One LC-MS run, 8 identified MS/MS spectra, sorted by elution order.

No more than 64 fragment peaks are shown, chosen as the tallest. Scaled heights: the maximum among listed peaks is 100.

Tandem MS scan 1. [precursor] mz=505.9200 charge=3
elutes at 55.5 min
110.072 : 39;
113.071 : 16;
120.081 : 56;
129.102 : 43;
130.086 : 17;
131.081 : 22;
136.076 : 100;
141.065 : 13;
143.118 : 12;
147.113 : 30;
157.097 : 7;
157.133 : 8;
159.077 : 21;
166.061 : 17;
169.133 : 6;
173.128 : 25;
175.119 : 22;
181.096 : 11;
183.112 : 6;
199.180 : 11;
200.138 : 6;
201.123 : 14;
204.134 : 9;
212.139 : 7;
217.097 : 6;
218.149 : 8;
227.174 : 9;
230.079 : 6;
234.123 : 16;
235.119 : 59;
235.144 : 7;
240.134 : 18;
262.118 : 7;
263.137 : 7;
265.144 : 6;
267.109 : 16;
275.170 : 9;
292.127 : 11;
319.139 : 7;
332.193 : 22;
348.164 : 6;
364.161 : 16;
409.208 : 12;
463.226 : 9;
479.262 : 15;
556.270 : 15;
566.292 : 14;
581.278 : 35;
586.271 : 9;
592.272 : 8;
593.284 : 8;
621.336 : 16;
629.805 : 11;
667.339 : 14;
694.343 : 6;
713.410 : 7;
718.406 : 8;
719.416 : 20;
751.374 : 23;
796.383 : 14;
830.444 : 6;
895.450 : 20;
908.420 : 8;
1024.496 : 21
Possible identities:
#1 GTVPHEVETSFGGAK, 0.99
Bonds covered: 13 of 14
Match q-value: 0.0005
Labelled peaks: 110.072 is immonium H, 120.081 is immonium F, 129.102 is y1-H2O, 130.086 is y1-NH3, 131.081 is a2, 141.065 is b2-H2O, 147.113 is y1, 159.077 is b2, 200.138 is y2-H2O, 201.123 is y2-NH3, 218.149 is y2, 240.134 is y5^2, 262.118 is internal-FGG, 275.170 is y3, 292.127 is internal-SFG, 332.193 is y4, 364.161 is internal-PHE, 463.226 is internal-VPHE, 479.262 is y5, 566.292 is y6, 581.278 is y11^2, 592.272 is internal-PHEVE, 629.805 is y12^2, 667.339 is y7, 796.383 is y8, 895.450 is y9, 1024.496 is y10

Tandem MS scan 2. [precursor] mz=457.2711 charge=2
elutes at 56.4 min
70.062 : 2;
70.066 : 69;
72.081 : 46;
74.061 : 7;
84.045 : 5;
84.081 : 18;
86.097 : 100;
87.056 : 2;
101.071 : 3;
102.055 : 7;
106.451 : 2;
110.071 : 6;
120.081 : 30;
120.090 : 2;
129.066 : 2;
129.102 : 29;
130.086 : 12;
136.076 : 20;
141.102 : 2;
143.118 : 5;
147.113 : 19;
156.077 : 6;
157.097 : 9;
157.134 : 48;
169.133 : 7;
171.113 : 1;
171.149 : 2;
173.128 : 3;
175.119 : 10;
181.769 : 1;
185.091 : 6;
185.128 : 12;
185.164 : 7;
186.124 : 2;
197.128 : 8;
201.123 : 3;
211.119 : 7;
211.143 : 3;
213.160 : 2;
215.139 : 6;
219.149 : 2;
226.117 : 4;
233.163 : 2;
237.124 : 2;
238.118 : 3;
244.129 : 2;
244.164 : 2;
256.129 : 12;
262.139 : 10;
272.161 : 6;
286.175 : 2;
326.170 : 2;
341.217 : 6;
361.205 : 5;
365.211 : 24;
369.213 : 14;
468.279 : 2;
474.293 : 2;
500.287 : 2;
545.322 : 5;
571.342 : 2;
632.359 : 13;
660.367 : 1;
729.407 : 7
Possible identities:
#1 ALPSALVDK, 0.99
Bonds covered: 7 of 8
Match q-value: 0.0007
Labelled peaks: 70.066 is immonium P, 72.081 is immonium V, 84.081 is immonium K-NH3, 86.097 is immonium L/I, 129.102 is y1-H2O, 130.086 is y1-NH3, 147.113 is y1, 157.097 is internal-PS-CO, 157.134 is a2, 185.091 is internal-PS, 185.128 is b2, 185.164 is internal-LV-CO, 211.143 is internal-LP, 213.160 is internal-LV, 238.118 is internal-PSA-H2O, 244.129 is y2-H2O, 256.129 is internal-PSA, 262.139 is y2, 272.161 is internal-SAL, 341.217 is a4, 361.205 is y3, 365.211 is y7^2, 369.213 is b4, 468.279 is internal-PSALV, 474.293 is y4, 545.322 is y5, 632.359 is y6, 729.407 is y7

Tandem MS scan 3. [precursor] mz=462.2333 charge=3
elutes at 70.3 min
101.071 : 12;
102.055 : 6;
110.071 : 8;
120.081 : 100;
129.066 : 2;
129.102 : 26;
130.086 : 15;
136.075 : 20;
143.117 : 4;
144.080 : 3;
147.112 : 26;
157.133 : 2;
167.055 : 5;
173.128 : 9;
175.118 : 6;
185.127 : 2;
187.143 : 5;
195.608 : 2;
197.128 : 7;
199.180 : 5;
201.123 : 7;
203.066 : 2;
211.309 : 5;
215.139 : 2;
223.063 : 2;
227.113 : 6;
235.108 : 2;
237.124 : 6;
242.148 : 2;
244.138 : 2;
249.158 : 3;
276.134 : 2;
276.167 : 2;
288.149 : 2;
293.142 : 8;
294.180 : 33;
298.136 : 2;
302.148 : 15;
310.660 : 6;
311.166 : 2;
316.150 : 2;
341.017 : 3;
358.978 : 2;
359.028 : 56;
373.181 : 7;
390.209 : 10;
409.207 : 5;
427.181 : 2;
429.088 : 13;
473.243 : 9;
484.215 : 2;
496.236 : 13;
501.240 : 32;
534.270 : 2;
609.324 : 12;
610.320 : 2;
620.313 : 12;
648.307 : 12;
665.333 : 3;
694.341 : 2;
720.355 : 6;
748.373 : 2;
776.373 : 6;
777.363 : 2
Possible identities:
#1 SREQFQLSDFK, 0.99
Bonds covered: 9 of 10
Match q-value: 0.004
Labelled peaks: 101.071 is immonium Q, 102.055 is immonium E, 120.081 is immonium F, 129.102 is y1-H2O, 130.086 is y1-NH3, 147.112 is y1, 173.128 is internal-LS-CO, 201.123 is internal-LS, 203.066 is internal-SD, 227.113 is b2-NH3, 242.148 is internal-QL, 244.138 is b2, 276.134 is internal-QF, 276.167 is y2-H2O, 294.180 is y2, 298.136 is internal-LSD-H2O, 316.150 is internal-LSD, 373.181 is b3, 409.207 is y3, 473.243 is a4, 484.215 is b4-NH3, 496.236 is y4, 501.240 is b4, 609.324 is y5, 610.320 is y5 13C, 620.313 is a5, 648.307 is b5, 720.355 is y6-NH3, 748.373 is a6, 776.373 is b6, 777.363 is b6 13C

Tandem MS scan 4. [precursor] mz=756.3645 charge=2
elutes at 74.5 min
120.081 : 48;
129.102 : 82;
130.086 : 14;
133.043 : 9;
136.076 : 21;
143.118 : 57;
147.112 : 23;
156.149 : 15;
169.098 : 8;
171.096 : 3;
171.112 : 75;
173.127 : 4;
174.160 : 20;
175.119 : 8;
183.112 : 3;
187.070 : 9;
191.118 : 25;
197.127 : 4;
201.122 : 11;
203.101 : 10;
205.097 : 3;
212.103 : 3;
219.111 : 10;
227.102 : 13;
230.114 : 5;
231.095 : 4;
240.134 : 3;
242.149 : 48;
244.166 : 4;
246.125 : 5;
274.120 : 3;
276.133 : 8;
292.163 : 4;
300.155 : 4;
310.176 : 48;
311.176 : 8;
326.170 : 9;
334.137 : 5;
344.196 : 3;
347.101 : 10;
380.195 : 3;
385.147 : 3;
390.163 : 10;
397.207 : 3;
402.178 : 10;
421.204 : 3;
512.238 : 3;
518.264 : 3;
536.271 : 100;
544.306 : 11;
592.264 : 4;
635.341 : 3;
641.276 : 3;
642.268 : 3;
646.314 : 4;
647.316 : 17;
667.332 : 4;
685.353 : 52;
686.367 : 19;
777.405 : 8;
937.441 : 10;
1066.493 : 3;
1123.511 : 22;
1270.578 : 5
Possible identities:
#1 AVAFGEC(+57.02)LQPEYK, 0.99
Bonds covered: 9 of 12
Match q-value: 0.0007
Labelled peaks: 120.081 is immonium F, 129.102 is y1-H2O, 130.086 is y1-NH3, 133.043 is immonium C(cam), 136.076 is immonium Y, 143.118 is a2, 147.112 is y1, 171.112 is b2, 187.070 is internal-GE, 191.118 is internal-AF-CO, 205.097 is internal-FG, 219.111 is internal-AF, 227.102 is internal-PE, 242.149 is b3, 246.125 is internal-C(+57.02)L-CO, 274.120 is internal-C(+57.02)L, 276.133 is internal-AFG, 292.163 is y2-H2O, 310.176 is y2, 311.176 is y2 13C, 334.137 is internal-FGE, 347.101 is internal-GEC(+57.02), 390.163 is internal-PEY, 402.178 is internal-C(+57.02)LQ, 421.204 is y3-H2O, 518.264 is y4-H2O, 536.271 is y4, 646.314 is y5-H2O, 777.405 is y6, 937.441 is y7, 1066.493 is y8, 1123.511 is y9, 1270.578 is y10

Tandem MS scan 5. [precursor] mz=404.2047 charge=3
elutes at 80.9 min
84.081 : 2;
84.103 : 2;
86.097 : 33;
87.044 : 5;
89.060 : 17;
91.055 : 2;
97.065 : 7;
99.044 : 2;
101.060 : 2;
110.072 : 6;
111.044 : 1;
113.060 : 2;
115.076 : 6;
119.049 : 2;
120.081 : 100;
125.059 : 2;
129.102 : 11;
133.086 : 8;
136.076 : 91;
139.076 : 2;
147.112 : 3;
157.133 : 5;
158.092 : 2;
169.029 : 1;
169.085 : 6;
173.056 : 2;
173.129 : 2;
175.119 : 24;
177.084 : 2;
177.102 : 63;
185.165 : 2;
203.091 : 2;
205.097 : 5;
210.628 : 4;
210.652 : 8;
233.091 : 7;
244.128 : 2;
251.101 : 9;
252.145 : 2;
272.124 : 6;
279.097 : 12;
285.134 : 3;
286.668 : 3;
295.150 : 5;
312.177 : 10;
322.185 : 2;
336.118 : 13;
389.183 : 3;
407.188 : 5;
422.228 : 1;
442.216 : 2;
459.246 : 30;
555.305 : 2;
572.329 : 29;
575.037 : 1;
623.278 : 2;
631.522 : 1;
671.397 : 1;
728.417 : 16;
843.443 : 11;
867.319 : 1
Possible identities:
#1 GFYDGVIFHR, 0.99
Bonds covered: 8 of 9
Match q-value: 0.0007
Labelled peaks: 86.097 is immonium L/I, 110.072 is immonium H, 120.081 is immonium F, 136.076 is immonium Y, 158.092 is y1-NH3, 173.056 is internal-DG, 175.119 is y1, 177.102 is a2, 205.097 is b2, 251.101 is internal-YD-CO, 272.124 is internal-DGV, 279.097 is internal-YD, 285.134 is internal-FH, 286.668 is y4^2, 295.150 is y2-NH3, 312.177 is y2, 336.118 is internal-YDG, 422.228 is y7^2, 442.216 is y3-NH3, 459.246 is y3, 555.305 is y4-NH3, 572.329 is y4, 671.397 is y5, 728.417 is y6, 843.443 is y7

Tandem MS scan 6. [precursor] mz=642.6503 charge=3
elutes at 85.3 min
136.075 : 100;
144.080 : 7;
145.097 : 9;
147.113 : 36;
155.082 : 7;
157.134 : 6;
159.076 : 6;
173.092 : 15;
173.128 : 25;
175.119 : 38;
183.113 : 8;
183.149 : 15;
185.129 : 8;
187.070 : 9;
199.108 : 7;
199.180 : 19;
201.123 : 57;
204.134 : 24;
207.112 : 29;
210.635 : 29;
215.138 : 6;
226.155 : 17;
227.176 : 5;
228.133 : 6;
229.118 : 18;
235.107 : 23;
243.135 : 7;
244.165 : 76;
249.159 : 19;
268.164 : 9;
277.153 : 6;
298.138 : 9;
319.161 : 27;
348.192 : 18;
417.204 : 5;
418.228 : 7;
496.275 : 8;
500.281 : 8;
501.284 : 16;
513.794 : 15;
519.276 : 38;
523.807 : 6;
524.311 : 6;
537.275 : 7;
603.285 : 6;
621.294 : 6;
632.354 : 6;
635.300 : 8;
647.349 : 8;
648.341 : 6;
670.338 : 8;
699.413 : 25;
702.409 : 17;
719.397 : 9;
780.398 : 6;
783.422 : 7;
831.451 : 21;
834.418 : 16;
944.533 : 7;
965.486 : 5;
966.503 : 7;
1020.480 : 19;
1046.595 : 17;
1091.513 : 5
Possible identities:
#1 YALADTVTAGEDSITVDGK, 0.99
Bonds covered: 13 of 18
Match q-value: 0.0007
Labelled peaks: 136.075 is immonium Y, 147.113 is y1, 204.134 is y2, 207.112 is a2, 235.107 is b2, 319.161 is y3, 348.192 is b3, 417.204 is internal-DTVT, 418.228 is y4, 519.276 is y5, 632.354 is y6, 635.300 is b6, 719.397 is y7, 834.418 is y8, 1020.480 is y10, 1091.513 is y11

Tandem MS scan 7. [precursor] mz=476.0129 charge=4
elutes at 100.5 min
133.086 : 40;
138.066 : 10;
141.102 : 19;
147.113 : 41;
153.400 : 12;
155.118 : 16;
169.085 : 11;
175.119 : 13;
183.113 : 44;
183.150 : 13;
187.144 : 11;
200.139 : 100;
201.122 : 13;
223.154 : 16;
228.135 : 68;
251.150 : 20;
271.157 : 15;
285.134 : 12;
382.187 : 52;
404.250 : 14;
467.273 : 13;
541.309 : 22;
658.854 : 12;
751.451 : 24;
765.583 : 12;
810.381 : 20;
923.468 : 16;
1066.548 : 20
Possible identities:
#1 INIPFHIAEDPLHSVAK, 0.90
Bonds covered: 7 of 16
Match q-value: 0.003
Labelled peaks: 147.113 is y1, 200.139 is a2, 201.122 is y2-NH3, 228.135 is b2, 251.150 is y7^3, 271.157 is y5^2, 285.134 is internal-FH, 382.187 is internal-PFH, 404.250 is y4, 541.309 is y5, 658.854 is y12^2, 751.451 is y7, 1066.548 is y10

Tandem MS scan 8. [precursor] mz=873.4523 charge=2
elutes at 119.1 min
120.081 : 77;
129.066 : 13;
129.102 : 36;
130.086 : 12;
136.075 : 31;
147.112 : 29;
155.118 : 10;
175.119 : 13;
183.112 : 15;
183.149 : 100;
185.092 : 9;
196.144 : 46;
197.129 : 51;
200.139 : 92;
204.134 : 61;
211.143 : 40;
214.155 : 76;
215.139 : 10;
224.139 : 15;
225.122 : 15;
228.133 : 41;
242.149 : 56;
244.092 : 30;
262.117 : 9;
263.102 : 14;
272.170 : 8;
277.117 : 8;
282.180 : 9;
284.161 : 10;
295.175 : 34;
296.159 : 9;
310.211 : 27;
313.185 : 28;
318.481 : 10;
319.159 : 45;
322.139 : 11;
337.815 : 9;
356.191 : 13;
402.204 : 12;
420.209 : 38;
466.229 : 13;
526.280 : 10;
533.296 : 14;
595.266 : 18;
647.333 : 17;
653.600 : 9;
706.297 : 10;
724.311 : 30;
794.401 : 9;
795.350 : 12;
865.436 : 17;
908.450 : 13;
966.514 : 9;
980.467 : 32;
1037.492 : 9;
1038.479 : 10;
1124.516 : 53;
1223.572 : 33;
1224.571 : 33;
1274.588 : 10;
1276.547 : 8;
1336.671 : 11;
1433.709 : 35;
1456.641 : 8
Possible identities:
#1 QIAPIVSELAEEFDGK, 0.99
Bonds covered: 14 of 15
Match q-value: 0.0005
Labelled peaks: 120.081 is immonium F, 129.102 is y1-H2O, 130.086 is y1-NH3, 147.112 is y1, 183.149 is internal-PI-CO, 204.134 is y2, 211.143 is internal-PI, 214.155 is a2, 224.139 is b2-H2O, 225.122 is b2-NH3, 242.149 is b2, 263.102 is internal-FD, 277.117 is internal-EF, 282.180 is internal-IAP, 295.175 is b3-H2O, 296.159 is b3-NH3, 310.211 is internal-PIV, 313.185 is b3, 319.159 is y3, 466.229 is y4, 526.280 is internal-PIVSE, 595.266 is y5, 706.297 is y6-H2O, 724.311 is y6, 795.350 is y7, 908.450 is y8, 1037.492 is y9, 1038.479 is y9 13C, 1124.516 is y10, 1223.572 is y11, 1224.571 is y11 13C, 1336.671 is y12, 1433.709 is y13

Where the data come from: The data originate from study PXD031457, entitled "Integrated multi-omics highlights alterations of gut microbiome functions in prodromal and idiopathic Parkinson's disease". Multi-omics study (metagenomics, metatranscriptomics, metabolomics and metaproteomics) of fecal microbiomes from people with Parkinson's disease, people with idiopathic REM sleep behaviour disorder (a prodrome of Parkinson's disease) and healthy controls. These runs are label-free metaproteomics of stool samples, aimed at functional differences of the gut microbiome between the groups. Enzyme: trypsin. Data were collected on Q Exactive HF.